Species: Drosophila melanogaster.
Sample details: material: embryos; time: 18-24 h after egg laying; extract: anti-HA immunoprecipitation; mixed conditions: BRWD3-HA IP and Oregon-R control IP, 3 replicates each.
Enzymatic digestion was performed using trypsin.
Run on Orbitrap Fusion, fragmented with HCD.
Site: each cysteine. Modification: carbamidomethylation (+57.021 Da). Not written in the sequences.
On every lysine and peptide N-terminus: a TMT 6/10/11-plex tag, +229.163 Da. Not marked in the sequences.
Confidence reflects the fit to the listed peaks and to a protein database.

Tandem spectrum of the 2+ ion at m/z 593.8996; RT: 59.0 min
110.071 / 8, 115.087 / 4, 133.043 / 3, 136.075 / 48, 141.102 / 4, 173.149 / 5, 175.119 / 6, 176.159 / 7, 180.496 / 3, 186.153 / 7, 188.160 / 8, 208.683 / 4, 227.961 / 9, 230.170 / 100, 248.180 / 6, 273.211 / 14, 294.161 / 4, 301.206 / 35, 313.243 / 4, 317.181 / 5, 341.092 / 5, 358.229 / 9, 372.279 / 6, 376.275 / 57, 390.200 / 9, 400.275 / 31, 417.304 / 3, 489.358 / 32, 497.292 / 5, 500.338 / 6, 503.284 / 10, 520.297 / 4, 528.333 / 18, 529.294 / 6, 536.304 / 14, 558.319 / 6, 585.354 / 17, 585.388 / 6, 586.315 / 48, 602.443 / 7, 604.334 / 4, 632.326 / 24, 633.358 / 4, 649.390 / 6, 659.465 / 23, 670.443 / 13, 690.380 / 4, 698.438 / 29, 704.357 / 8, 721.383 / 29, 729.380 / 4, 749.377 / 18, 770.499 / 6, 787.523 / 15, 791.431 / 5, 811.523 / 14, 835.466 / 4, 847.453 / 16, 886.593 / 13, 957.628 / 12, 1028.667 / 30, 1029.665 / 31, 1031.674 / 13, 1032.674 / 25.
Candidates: {"AVQGLIK": "weak", "AVQGLLK": "weak"}
Marked peaks for the first candidate: intact tag (230.17), a1 (273.21), b1 (301.21), a2 (372.28), y1 (376.28), b2 (400.28), y2 (489.36), a3 (500.34), b3 (528.33), b4 (585.35), prec-NH3++ (585.39), y3 (602.44), y4 (659.47), a5 (670.44), b5 (698.44), y5-NH3 (770.50), y5 (787.52), b6 (811.52), y6 (886.59)